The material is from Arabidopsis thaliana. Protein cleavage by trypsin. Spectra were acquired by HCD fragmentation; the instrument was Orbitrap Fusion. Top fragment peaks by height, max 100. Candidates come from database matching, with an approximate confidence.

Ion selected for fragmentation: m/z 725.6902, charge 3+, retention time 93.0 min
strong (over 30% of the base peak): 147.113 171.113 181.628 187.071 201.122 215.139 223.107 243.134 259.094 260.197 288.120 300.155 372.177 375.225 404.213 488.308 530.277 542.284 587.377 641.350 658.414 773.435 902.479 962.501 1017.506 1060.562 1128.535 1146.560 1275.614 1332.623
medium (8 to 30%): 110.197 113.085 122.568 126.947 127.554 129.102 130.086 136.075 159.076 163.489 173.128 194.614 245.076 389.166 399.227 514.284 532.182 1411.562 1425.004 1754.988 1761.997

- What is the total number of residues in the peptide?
  Residue count: 20.

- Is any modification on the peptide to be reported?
  Modifications to report: none.

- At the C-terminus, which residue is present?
  Lysine (K)

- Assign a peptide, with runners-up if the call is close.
  LEEVAVTTGEEDEDAVLDLK
P(correct): 0.99

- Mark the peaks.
  y1-H2O 129.10 | y1-NH3 130.09 | y1 147.11 | internal TG 159.08 | internal VA 171.11 | internal VT-CO 173.13 | internal GE 187.07 | internal VT 201.12 | a2 215.14 | b2 243.13 | internal ED 245.08 | internal EE 259.09 | y2 260.20 | internal TGE 288.12 | internal EVA 300.16 | b3 372.18 | y3 375.23 | internal TTGE 389.17 | internal EVAV 399.23 | y4 488.31 | a5 514.28 | b5 542.28 | y5 587.38 | b6 641.35 | y6 658.41 | y7 773.44 | y8 902.48 | y9 1017.51 | y10-H2O 1128.54 | y10 1146.56 | y12 1332.62

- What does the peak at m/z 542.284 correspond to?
  m/z 542.284 corresponds to b5, i.e. the first 5 residues (LEEVA), charge 1+.

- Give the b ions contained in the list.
  b2, b3, b5 and b6.

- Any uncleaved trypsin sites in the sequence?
  No.

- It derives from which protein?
  Ran-binding protein 1 homolog a (RANBP1A, Q9LMK7), residues 34 to 53; it is shared, with other genes numbering 3.